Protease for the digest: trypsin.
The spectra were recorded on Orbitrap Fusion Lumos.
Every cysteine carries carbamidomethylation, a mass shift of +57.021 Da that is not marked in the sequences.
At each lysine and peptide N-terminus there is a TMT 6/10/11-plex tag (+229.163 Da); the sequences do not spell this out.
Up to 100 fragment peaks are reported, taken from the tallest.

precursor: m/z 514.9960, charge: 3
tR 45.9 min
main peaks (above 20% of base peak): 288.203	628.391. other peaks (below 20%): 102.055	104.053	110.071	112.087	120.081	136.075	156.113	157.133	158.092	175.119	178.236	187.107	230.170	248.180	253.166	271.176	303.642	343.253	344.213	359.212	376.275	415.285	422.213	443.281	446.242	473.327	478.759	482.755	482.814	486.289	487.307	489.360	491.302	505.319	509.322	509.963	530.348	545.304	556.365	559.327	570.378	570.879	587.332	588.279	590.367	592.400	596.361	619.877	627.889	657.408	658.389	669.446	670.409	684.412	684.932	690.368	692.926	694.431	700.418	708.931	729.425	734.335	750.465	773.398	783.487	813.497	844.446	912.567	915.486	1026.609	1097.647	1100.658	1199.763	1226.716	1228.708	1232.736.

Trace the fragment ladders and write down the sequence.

A precursor at m/z 514.9960 with charge 3+ means a neutral mass of 1541.966 Da.

The y ions, taken from the C-terminus, build up from water plus a proton (19.018):
y1 175.119: +156.101 = R
y2 288.203: +113.084 = L/I
y? 1199.763: +911.560 = a stretch that the mass alone does not identify
Last y ion to whole peptide (MH+): 343.21 = N with the terminal +229.16

Beginning at a proton (1.007), read the b ions from the N-terminus:
b1 344.213: +343.206 = N with the terminal +229.16
b2 443.281: +99.068 = V
b3 556.365: +113.084 = L/I
b4 669.446: +113.081 = L/I
b5 783.487: +114.041 = N

Joining the ladders at b 783.487 and y 288.203: 472.29 = a gap that could be D + K(+229.16)

From these steps alone: NVLLN(472.29 Da)LR. L stands for leucine or isoleucine, which have the same mass.

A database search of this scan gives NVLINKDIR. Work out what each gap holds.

K(tmt)D weighs 472.285, for the gap of 472.29.
Its calculated mass is 1541.966 Da, and the precursor gives 1541.966.

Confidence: 99%
Ion assignments:
imm. R-NH3	112.087
y1-NH3	158.092
y1	175.119
tag ion	230.170
y2-NH3	271.176
y2	288.203
b1	344.213
a2	415.285
b2	443.281
prec-NH3 3+	509.322
b3	556.365
b6 2+	570.879
internal NKD	587.332
b7-NH3 2+	619.877
b7 2+	628.391
b4	669.446
b8 2+	684.932
internal INKD	700.418
b5	783.487
y8	1199.763